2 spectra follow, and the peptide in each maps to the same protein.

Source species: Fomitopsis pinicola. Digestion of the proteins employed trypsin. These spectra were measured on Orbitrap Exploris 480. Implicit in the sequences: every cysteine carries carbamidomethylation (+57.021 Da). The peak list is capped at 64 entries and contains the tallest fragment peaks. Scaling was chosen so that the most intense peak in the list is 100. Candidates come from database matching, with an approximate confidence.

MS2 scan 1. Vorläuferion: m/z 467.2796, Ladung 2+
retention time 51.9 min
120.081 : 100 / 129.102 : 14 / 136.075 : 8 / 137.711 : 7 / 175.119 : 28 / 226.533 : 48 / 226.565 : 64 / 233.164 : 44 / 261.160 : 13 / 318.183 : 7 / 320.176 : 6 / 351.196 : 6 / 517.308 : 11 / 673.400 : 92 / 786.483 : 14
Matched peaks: y1 +R (175.119); y4 +QTL (517.308); y6 +GV (673.400); y7 +L (786.483); b2 +FL (261.160); b3 +G (318.183); a2 (233.164); imm. F (120.081)
ID: FLGVQTLR
Match confidence: 0.99

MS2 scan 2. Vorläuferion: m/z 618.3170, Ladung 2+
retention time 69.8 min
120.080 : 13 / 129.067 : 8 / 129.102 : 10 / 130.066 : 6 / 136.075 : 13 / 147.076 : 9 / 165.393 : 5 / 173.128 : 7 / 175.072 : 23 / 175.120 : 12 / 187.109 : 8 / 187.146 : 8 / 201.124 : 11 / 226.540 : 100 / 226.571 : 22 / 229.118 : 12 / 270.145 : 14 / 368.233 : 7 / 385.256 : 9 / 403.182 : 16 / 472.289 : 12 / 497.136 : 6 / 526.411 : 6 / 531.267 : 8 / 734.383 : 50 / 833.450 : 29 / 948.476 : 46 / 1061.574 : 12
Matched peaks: y1 +R (175.120); y3 +PL (385.256); y4 +S (472.289); y6 +DF (734.383); y7 +V (833.450); y8 +D (948.476); y9 +L (1061.574); b2 +SS (175.072); b4 +LD (403.182); y3-NH3 (368.233); b3-H2O (270.145); a2 (147.076); SL-CO internal (173.128); SL internal (201.124); LD internal (229.118); imm. F (120.080)
ID: SSLDVDFSPLR
Match confidence: 0.99

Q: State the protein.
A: Zn-dependent exopeptidase (FOMPIDRAFT_1132669, S8DVZ8, Fomitopsis schrenkii).

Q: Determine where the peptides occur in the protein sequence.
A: FLGVQTLR (646-653), SSLDVDFSPLR (685-695).

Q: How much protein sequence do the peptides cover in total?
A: Coverage by residue: 19 of 920 (2%).